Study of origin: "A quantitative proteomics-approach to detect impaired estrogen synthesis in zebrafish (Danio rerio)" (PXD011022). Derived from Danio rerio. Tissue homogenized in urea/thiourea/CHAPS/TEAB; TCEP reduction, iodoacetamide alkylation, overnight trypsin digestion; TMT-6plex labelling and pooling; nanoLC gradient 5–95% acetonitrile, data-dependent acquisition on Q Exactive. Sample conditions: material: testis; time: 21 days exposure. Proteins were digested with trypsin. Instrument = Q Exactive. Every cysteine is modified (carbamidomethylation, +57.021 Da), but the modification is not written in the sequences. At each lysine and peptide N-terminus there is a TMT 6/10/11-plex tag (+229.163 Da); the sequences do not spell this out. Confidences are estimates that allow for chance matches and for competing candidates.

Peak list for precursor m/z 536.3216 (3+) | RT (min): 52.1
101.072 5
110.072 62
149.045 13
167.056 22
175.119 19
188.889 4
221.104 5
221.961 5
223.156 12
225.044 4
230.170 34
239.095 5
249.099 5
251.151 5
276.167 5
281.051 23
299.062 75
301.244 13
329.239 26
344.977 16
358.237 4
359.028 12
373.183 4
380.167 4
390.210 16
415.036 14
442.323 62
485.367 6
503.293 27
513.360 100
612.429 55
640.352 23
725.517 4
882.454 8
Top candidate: VLAVLNQHLNTR [near certain]
Molecular formula: C68[13C]4H124N21[15N]O19 | Theoretical neutral mass: 1605.9518 Da | Precursor mass error: -5.5 ppm | Protein: Elongation factor 1-gamma (eef1g, Q6PE25) | Residues: 138-149 | Organism: Danio rerio | Order taken from the database: N6-Q7
Assigned peaks:
y1+	175.119
y2+	276.167
y3+	390.210
y4+	503.293
y5+	640.352
y7+	882.454
b1+	329.239
b2+	442.323
b3+	513.360
b4+	612.429
b5+	725.517
y3-NH3+	373.183
a1+	301.244
a3+	485.367
internal HL-CO	223.156
internal HL	251.151
internal NQH	380.167
imm. Q	101.072
imm. H	110.072
intact tag	230.170